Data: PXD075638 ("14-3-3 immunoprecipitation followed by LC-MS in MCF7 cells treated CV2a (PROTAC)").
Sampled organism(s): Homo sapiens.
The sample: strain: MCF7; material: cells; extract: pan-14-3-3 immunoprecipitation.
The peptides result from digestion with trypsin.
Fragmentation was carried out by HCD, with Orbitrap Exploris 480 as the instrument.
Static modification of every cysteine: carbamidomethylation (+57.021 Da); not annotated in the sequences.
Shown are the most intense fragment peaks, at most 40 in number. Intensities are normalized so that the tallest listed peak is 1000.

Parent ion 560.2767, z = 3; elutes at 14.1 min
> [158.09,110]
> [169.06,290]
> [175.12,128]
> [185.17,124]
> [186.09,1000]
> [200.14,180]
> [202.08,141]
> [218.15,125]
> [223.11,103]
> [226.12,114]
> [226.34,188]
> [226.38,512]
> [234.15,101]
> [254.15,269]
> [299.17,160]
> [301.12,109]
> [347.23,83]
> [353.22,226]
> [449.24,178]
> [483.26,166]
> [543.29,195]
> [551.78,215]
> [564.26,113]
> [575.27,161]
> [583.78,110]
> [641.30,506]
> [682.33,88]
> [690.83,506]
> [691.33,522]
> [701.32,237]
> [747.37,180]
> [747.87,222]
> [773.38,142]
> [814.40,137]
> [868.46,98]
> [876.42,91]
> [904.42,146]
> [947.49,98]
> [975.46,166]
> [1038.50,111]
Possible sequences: {"ANIVDQSHLHDSSQK": 0.99}
Modifications: none; Elemental formula: C69H111N23O26; Calculated mass: 1677.8071 Da; Backbone bonds with an ion: 9 of 14; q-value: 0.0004; Organism: Homo sapiens
Assignments: b2 = 186.09 | y12++ M+1 = 691.33 | y11++ = 641.30 | y12++ = 690.83 | b2-NH3 = 169.06 | y6 = 701.32 | y13++ M+1 = 747.87 | y13++ = 747.37 | y4 = 449.24 | y10-NH3++ = 575.27 | b3 = 299.17 | y7 = 814.40 | y5 = 564.26 | y9 = 1038.50 | y10++ = 583.78 | a2 = 158.09